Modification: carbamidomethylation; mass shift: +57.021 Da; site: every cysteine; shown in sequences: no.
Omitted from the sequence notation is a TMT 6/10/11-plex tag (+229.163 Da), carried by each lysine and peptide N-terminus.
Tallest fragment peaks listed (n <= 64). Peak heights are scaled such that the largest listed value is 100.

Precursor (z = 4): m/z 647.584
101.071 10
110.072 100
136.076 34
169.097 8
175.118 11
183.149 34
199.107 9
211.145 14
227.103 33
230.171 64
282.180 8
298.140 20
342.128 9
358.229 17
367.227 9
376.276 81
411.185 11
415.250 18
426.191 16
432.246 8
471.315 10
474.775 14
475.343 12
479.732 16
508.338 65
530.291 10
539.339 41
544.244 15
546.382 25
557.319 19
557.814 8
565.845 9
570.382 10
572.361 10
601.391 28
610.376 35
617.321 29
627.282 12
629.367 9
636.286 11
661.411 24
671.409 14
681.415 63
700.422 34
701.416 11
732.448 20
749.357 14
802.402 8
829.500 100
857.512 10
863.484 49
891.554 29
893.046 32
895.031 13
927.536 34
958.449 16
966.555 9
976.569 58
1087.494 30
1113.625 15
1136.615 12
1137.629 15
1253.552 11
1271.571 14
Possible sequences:
1. HYSPEDEPSPEAQPIAAYK 0.99
Modifications: only the fixed ones
Order not fixed by the main ion series: P4-D6, P8-S9, P10-Q13, P14-I15
Labelled peaks: y1 376.276, y2 539.339, y3 610.376, y4 681.415, y6 891.554, b1 367.227, b2 530.291, b3 617.321, b6 958.449, b6 2+ 479.732, b7 1087.494, b7 2+ 544.244, b9 1271.571, b9 2+ 636.286, b9-H2O 1253.552, b9-H2O 2+ 627.282, int(PIA) 282.180, int(PEA) 298.140, int(PED) 342.128, int(EPSP) 411.185, Imm-Q 101.071, Imm-H 110.072, Imm-Y 136.076, cleaved tag 230.171
Looks chimeric with: QTIQYIHPADAVK/3 at m/z 648.04, with y2 475.343, y3 546.382, b3 572.361, y4 661.411, b4 700.422, y5 732.448, y6 829.500, b5 863.484, y7 966.555, b6 976.569, b7 1113.625

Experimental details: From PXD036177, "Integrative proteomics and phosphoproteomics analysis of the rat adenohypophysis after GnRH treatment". The sample was taken from Rattus norvegicus. Sample conditions: material: adenohypophysis; multiplexed conditions: negative control and GnRH (gonadorelin) treated. The digest was prepared with trypsin. These are HCD spectra acquired on Q Exactive HF.